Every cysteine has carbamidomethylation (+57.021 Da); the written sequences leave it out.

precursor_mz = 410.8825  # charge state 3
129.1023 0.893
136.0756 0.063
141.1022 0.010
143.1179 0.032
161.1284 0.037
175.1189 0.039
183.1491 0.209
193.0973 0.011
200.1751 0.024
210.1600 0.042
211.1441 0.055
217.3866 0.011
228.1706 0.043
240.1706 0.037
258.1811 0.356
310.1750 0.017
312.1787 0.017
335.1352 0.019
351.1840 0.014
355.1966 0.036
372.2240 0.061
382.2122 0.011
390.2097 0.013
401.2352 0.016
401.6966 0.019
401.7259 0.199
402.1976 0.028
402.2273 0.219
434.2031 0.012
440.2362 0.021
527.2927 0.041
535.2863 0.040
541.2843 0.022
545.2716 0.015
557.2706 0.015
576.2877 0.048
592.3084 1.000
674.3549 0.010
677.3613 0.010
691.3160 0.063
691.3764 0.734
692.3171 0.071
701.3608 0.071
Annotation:
ion	m/z
y1	175.1189
y2	312.1787
y3	440.2362
y4	541.2843
b4	527.2927
imm Y	136.0756
Peptide matches:
- LRQEYTQHR (0.90)
Mods: none
Mass error: -0.7 ppm
Bonds covered: 5 of 8
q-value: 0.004
Observed mass: 1229.626 Da
Residues the ladder does not order: L1-E4

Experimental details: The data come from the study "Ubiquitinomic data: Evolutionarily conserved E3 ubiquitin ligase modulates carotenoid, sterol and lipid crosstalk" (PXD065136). Material from Phaffia rhodozyma was analysed. Conditions of this sample: strain: CBS 6938; genotype: wild type; material: cells; time: 12 h culture; extract: K-ε-GG ubiquitin remnant peptide enrichment. Proteolysis: trypsin. Recorded with HCD fragmentation (instrument: Q Exactive HF-X).